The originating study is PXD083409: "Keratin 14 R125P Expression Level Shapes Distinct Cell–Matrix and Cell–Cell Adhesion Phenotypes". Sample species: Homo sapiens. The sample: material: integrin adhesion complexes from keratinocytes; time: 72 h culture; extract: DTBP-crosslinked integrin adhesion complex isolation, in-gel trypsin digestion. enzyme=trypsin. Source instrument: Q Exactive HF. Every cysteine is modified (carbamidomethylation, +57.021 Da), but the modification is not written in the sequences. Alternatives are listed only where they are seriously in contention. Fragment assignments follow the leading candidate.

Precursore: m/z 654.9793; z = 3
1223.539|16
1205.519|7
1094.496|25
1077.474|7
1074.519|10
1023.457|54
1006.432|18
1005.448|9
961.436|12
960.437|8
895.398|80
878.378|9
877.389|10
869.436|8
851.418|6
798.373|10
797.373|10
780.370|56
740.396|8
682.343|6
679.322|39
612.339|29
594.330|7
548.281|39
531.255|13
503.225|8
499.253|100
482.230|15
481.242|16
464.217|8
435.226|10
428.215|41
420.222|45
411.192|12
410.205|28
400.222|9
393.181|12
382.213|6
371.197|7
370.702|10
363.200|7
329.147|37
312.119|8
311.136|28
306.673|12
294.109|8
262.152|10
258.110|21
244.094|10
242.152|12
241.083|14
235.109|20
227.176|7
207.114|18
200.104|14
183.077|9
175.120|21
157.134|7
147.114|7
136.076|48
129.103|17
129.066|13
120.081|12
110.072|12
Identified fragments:
175.120,y_1 +R
262.152,y_2 +S
363.200,y_3 +T
420.222,y_4 +G
548.281,y_5 +Q
679.322,y_6 +M
780.370,y_7 +T
895.398,y_8 +D
1023.457,y_9 +Q
1094.496,y_10 +A
1223.539,y_11 +E
329.147,b_3 +(ac)-QGT
428.215,b_4 +V
499.253,b_5 +A
612.339,b_6 +L
740.396,b_7 +Q
869.436,b_8 +E
531.255,y_5-NH3
877.389,y_8-H2O
878.378,y_8-NH3
1005.448,y_9-H2O
1006.432,y_9-NH3
503.225,y_9-H2O^2
1077.474,y_10-NH3
1205.519,y_11-H2O
311.136,b_3-H2O
312.119,b_3-NH3
410.205,b_4-H2O
411.192,b_4-NH3
481.242,b_5-H2O
482.230,b_5-NH3
594.330,b_6-H2O
200.104,a_2
400.222,a_4
242.152,internal LQ
244.094,internal QD
258.110,internal QE
371.197,internal LQE
Matches:
1) (ac)-QGTVALQEAQDTMQGTSR: good
Mods: acetylation on the N-terminus
Precursor error: +2.4 ppm
Cleavages seen: 15 of 17
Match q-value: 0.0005
Organism: Homo sapiens
Observed mass: 1961.916 Da
Order not fixed by the main ion series: Q1-T3